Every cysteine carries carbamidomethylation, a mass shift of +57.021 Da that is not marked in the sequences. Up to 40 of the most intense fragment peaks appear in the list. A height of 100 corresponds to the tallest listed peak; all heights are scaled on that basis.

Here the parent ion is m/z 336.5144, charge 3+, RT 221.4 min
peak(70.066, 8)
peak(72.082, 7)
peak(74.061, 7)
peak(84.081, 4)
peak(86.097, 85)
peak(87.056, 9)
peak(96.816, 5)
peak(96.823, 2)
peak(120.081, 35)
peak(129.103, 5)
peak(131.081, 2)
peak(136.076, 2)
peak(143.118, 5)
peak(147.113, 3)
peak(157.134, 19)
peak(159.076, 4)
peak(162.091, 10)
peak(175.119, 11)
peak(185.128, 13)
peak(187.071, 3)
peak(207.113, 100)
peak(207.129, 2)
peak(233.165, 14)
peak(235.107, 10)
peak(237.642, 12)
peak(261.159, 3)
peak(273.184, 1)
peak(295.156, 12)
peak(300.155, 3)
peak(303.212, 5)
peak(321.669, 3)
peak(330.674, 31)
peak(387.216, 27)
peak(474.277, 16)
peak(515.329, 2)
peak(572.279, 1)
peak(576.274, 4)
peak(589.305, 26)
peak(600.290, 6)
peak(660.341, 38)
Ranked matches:
- SFIADGNKR	0.99
PTMs: none
Elemental formula: C43H70N14O14
Mass error: +1.8 ppm
Bonds covered: 6 of 8
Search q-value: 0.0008
Neutral mass: 1006.521 Da
Order not fixed by the main ion series: S1-F2, G6-N7
Peak annotations: 207.113 -> a2, 86.097 -> Imm-L/I, 660.341 -> y6, 120.081 -> Imm-F, 330.674 -> y6^2+, 387.216 -> y7^2+, 589.305 -> y5, 157.134 -> int. IA-CO, 474.277 -> y4, 233.165 -> int. FI-CO, 185.128 -> int. IA, 295.156 -> y5^2+, 237.642 -> y4^2+, 175.119 -> y1, 235.107 -> b2, 87.056 -> Imm-N, 303.212 -> y2, 159.076 -> int. AD-CO, 84.081 -> Imm-K-NH3, 300.155 -> int. IAD, 187.071 -> int. AD, 321.669 -> y6-H2O^2+, 261.159 -> int. FI, 572.279 -> y5-NH3

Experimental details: Recorded for this sample: organism: Synechococcus; treatment: cyanophage infection. The enzyme used for digestion was trypsin. Spectra from Q Exactive, fragmentation method HCD.